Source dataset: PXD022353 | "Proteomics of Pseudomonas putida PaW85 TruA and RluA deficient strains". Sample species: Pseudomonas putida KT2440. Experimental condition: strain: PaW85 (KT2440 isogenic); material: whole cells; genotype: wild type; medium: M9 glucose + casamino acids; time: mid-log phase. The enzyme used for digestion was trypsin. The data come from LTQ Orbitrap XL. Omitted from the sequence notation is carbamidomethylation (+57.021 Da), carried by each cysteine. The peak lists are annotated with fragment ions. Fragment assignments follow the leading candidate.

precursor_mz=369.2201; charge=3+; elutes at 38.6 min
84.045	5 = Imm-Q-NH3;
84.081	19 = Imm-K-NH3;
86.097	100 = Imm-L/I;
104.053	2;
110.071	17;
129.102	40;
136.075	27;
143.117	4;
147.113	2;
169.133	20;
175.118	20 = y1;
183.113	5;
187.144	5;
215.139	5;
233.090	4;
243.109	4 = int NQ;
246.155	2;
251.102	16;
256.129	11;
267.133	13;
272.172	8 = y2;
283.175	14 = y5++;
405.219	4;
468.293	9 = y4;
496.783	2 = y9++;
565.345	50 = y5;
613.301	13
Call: INQGKPPVPR, 99%
Modifications: none | Share of listed intensity explained: 55% | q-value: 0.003 | Source protein: Aerotaxis receptor (PP_2111, Q88L25) | Location: 133-142 | Species: Pseudomonas putida | Observed mass: 1104.638 Da